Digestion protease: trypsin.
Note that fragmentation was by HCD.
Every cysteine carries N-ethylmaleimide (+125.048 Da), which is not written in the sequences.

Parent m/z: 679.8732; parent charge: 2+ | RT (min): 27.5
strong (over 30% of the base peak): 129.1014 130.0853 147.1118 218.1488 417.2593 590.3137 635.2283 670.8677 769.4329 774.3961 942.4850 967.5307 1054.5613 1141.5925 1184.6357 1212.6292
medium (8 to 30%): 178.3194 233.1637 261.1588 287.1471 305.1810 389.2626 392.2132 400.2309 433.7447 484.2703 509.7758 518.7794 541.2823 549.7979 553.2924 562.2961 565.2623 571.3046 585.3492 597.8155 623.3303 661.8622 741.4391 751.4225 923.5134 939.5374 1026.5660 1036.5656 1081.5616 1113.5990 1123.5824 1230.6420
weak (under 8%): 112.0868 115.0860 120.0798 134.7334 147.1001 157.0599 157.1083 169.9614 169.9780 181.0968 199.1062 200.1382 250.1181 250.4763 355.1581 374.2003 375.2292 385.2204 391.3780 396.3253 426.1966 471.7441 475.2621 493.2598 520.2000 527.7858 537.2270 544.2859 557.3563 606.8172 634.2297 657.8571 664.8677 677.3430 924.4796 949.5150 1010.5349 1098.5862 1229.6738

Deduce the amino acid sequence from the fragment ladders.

The precursor m/z of 679.8732 at charge 2+ translates to a neutral mass of 1357.732 Da.

The y series is read from the C-terminus and starts from water plus a proton (19.018):
y1 147.1118: +128.0940 = K
y2 218.1488: +71.0370 = A
y3 305.1810: +87.0322 = S
y4 392.2132: +87.0322 = S
y5 493.2598: +101.0466 = T
y6 590.3137: +97.0539 = P
y7 677.3430: +87.0293 = S
y8 774.3961: +97.0531 = P
y10 942.4850: +168.0889 = tentatively A + P, order unknown
y11 1098.5862: +156.1012 = R
Remaining mass between the last y ion and MH+: 260.15 = tentatively F + L/I, order unknown

Starting from a proton (1.007), the b series reads from the N-terminus:
b2 261.1588: +260.1515 = tentatively F + L/I, order unknown
b3 417.2593: +156.1005 = R
b5 585.3492: +168.0899 = tentatively A + P, order unknown
b7 769.4329: +184.0837 = tentatively P + S, order unknown
b9 967.5307: +198.0978 = tentatively P + T, order unknown
b10 1054.5613: +87.0306 = S
b11 1141.5925: +87.0312 = S
b12 1212.6292: +71.0367 = A
Difference between MH+ less water and the last b ion: 128.10 = K

What the steps support is [260.1515 Da]R[168.0899 Da]PSPTSSAK; they leave the rest open.

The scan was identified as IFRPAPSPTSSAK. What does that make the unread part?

260.1515: IF, 260.152 by calculation
168.0899: PA, 168.090 by calculation
The whole peptide comes to 1357.735 Da, against 1357.732 measured.

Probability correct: 0.99
Assignments: 112.0868 immonium R-NH3 | 120.0798 immonium F | 129.1014 y1-H2O | 130.0853 y1-NH3 | 147.1118 y1 | 181.0968 PT-H2O internal | 199.1062 PT internal | 200.1382 y2-H2O | 218.1488 y2 | 233.1637 a2 | 261.1588 b2 | 287.1471 y6-NH3++ | 305.1810 y3 | 374.2003 y4-H2O | 385.2204 b7++ | 389.2626 a3 | 392.2132 y4 | 400.2309 b3-NH3 | 417.2593 b3 | 433.7447 b8++ | 471.7441 y10++ | 475.2621 b9-H2O++ | 484.2703 b9++ | 493.2598 y5 | 518.7794 b10-H2O++ | 527.7858 b10++ | 541.2823 y11-NH3++ | 549.7979 y11++ | 557.3563 a5 | 562.2961 b11-H2O++ | 571.3046 b11++ | 585.3492 b5 | 590.3137 y6 | 597.8155 b12-H2O++ | 606.8172 b12++ | 623.3303 y12++ | 670.8677 p-H2O++ | 677.3430 y7 | 741.4391 a7 | 751.4225 b7-H2O | 769.4329 b7 | 774.3961 y8 | 924.4796 y10-H2O | 939.5374 a9 | 942.4850 y10 | 949.5150 b9-H2O | 967.5307 b9 | 1026.5660 a10 | 1054.5613 b10 | 1081.5616 y11-NH3 | 1098.5862 y11 | 1113.5990 a11 | 1123.5824 b11-H2O | 1141.5925 b11 | 1184.6357 a12 | 1212.6292 b12